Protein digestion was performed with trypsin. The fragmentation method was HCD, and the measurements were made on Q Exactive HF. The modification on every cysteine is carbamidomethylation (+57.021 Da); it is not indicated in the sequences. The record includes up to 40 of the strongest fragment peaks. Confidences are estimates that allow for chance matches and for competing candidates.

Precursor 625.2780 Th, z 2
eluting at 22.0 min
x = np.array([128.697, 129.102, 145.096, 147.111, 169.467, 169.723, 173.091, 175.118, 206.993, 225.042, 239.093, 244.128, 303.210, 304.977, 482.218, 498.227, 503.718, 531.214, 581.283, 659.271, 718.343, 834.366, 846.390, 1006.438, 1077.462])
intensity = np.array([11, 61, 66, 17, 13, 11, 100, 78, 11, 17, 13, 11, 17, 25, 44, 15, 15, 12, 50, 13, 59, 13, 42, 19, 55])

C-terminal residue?
R, arginine.

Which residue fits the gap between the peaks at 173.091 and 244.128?
The residue matching the gap of 71.037 is alanine (A), residue mass 71.037.

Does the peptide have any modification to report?
No, nothing to report.

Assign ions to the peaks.
y1 (175.118), y3 (482.218), y4 (581.283), y5 (718.343), y7 (1006.438), y7++ (503.718), y8 (1077.462), b2 (173.091), b3 (244.128), a2 (145.096)

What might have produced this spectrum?
TAACQHVFCR
Reliability: 99%

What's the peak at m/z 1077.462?
m/z 1077.462: y8, the last 8 residues (ACQHVFCR), charge 1+.

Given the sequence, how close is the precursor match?
Expected m/z 625.2819; deviation -6.2 ppm.